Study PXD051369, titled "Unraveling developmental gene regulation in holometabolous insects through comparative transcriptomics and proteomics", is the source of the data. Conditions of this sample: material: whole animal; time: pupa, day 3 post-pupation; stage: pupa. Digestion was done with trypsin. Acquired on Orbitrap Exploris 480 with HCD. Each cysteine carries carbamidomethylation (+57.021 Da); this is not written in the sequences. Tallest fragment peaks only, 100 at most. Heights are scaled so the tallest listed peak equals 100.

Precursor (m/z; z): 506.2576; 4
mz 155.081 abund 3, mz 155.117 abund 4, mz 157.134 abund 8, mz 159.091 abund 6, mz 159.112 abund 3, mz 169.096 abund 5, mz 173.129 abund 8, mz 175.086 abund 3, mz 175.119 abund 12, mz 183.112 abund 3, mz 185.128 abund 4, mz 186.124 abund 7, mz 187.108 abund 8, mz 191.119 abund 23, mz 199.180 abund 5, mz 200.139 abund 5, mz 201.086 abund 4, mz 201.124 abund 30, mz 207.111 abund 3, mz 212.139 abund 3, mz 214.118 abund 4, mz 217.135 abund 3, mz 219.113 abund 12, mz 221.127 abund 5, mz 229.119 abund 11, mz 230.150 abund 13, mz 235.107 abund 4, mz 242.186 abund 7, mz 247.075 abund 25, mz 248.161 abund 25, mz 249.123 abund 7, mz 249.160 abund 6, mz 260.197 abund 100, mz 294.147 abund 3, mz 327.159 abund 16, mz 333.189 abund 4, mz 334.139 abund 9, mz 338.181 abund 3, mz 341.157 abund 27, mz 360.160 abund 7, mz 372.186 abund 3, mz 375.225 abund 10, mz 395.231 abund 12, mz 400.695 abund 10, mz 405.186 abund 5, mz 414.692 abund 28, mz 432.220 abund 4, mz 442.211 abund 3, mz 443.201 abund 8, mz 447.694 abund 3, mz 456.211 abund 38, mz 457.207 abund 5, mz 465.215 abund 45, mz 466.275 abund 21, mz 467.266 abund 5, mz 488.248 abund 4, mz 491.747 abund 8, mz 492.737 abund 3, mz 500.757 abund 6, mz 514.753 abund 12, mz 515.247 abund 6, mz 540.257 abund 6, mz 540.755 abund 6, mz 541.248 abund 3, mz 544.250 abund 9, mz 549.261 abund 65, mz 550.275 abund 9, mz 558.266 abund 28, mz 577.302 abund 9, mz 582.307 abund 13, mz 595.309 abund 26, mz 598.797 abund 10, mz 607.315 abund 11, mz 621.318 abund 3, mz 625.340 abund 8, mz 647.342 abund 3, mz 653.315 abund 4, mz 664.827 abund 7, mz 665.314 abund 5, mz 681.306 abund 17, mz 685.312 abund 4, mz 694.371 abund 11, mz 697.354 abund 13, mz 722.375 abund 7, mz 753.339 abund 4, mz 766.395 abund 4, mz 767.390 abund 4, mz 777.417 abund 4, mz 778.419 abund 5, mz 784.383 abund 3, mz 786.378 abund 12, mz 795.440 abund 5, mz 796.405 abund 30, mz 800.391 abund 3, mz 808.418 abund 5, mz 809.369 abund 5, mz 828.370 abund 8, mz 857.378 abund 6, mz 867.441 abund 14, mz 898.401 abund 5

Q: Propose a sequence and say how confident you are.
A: ARDSNHFTVSVNVEAFTK
Conf.: almost certain

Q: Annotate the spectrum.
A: 230.150 = y2-H2O, 248.161 = y2, 341.157 = b6 2+, 395.231 = y3, 414.692 = b7 2+, 456.211 = b8-H2O 2+, 465.215 = b8 2+, 466.275 = y4, 514.753 = b9 2+, 544.250 = b5, 549.261 = b10-H2O 2+, 558.266 = b10 2+, 577.302 = y5-H2O, 595.309 = y5, 598.797 = b11-H2O 2+, 653.315 = a6, 664.827 = b12 2+, 681.306 = b6, 694.371 = y6, 808.418 = y7, 828.370 = b7

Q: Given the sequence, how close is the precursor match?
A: Calculated m/z: 506.2564; error: +2.3 ppm.

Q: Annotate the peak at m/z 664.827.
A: m/z 664.827 is identified as b12 2+, representing the first 12 residues (ARDSNHFTVSVN), charge 2+.

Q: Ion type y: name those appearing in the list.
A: y2, y3, y4, y5, y6 and y7.

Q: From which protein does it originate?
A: Inter-alpha-trypsin inhibitor heavy chain H4-like (A0A8R2HM57), residues 147 to 164; the same sequence is also encoded elsewhere (other genes: 3).